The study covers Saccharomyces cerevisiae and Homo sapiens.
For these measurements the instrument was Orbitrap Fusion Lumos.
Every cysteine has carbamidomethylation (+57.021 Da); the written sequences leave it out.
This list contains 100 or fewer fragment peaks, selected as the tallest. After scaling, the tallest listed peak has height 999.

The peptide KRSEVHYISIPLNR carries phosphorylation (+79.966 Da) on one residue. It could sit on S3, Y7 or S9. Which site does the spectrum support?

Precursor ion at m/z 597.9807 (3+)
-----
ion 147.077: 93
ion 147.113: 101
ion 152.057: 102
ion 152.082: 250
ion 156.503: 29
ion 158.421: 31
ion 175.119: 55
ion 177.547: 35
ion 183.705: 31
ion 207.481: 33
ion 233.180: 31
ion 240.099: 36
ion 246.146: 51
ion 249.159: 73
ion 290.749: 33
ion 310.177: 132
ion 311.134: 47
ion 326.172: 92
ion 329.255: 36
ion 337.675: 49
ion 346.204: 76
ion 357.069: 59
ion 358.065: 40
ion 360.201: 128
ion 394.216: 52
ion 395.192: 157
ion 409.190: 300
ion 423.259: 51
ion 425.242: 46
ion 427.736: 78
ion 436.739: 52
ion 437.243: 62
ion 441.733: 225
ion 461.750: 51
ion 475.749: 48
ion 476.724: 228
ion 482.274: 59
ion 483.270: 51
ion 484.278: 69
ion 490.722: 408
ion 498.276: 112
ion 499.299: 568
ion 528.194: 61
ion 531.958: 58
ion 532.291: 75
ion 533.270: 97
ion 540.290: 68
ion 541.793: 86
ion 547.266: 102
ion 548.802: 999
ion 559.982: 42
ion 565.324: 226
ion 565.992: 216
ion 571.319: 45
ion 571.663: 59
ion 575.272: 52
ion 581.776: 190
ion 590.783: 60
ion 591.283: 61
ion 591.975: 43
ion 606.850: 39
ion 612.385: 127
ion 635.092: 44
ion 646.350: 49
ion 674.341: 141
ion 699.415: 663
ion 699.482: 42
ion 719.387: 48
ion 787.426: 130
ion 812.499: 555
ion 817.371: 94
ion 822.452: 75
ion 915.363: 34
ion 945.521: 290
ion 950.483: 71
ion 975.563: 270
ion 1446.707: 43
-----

A modification at S3 accounts for b6++ at 409.190, b6+ at 817.371 and y8+ at 975.563, whereas one at Y7 does not. ion(s): b7++ at 490.722, y6+ at 699.415 and y7+ at 812.499 | fits: S3 | does not fit: S9. The location is S3: KRS(ph)EVHYISIPLNR.

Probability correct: 99%
Annotated peaks:
  175.119 y1+
  360.201 b6-H3PO4++
  409.190 b6++
  441.733 b7-H3PO4++
  482.274 y4-NH3+
  483.270 b4-H3PO4+
  490.722 b7++
  498.276 b8-H3PO4++
  499.299 y4+
  541.793 b9-H3PO4++
  547.266 b8++
  565.324 precursor-H3PO4+++
  581.776 b9-H2O++
  590.783 b9++
  591.283 b9++ 13C
  591.975 precursor-H2O+++
  612.385 y5+
  699.415 y6+
  812.499 y7+
  817.371 b6+
  975.563 y8+